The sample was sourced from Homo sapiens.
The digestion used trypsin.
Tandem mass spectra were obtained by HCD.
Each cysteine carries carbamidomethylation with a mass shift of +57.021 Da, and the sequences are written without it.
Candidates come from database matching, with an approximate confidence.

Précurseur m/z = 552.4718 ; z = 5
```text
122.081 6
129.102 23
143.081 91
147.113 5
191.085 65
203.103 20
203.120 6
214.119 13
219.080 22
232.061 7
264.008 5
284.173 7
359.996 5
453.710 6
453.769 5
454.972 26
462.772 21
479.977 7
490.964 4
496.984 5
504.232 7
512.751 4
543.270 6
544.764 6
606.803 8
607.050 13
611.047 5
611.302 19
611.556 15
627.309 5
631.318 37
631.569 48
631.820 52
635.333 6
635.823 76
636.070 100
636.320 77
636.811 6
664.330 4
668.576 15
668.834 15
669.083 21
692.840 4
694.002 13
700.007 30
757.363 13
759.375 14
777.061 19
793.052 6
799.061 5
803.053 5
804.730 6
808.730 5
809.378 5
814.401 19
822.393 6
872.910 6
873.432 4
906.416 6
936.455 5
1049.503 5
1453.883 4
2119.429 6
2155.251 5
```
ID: SMVNTKPEKTEEDSEEVREQKHK 90%
PTMs: none
Formula: C113H188N34O44S
Theoretical neutral mass: 2757.3239 Da
Precursor mass error: -0.5 ppm
Bonds covered: 10 of 22
Protein match: Hsp90 co-chaperone Cdc37 (CDC37, Q16543)
Organism: Homo sapiens
Order not fixed by the main ion series: S1-M2, N4-K6, P7-E8, K9-E11, S14-E16, V17-K21
Identified fragments: 191.085 a2 | 700.007 y17+++ | 129.102 y1-H2O | 219.080 b2 | 462.772 y7++ | 814.401 y20+++ | 757.363 y12++ | 284.173 y2 | 635.333 y10++ | 1049.503 y17++ | 936.455 y15++ | 147.113 y1 | 453.769 y7-H2O++ | 692.840 y11++